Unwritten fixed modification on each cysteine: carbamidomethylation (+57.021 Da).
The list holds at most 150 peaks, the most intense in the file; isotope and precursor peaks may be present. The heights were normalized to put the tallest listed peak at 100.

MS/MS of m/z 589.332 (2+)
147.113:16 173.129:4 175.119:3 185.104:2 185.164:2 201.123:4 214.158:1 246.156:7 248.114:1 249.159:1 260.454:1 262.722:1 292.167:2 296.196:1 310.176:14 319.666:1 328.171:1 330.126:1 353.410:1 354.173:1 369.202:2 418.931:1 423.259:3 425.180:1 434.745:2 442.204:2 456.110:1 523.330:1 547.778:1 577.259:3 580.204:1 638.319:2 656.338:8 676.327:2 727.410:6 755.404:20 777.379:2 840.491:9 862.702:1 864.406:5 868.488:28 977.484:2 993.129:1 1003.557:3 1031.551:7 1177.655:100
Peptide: (fo)-RAGEITVLYK [85%]
Modifications: formylation on the N-terminus
Calculated monoisotopic mass: 1176.6503 Da
Bonds covered: 6 of 9
Source protein: Propionyl-CoA carboxylase alpha chain, mitochondrial (pcca-1, Q19842)
Position in protein: 617-626
Neutral mass: 1176.649 Da
Order not fixed by the main ion series: A2-E4, I5-T6
Peaks accounted for:
parent+ 1177.655
b8+ 868.488
b7+ 755.404
y1+ 147.113
y2+ 310.176
a8+ 840.491
b6+ 656.338
b9+ 1031.551
a7+ 727.410
int. TV 201.123
int. TV-CO 173.129
y3+ 423.259
a9+ 1003.557
b7-H2O++ 369.202
b6-H2O+ 638.319
b1+ 185.104
b8++ 434.745
y2-H2O+ 292.167
b4+ 442.204
b4-NH3+ 425.180
b6-H2O++ 319.666

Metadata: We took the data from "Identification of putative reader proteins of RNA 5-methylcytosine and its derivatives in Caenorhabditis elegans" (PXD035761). Sampled organism(s): Caenorhabditis elegans. Recorded for this sample: material: whole worm lysate, RNA bait pulldown; time: gravid adult; medium: NGM plates with E. coli HB101. Protein cleavage by trypsin. Note that the instrument was Q Exactive. Charge deconvolution was applied to those fragments whose charge was readable.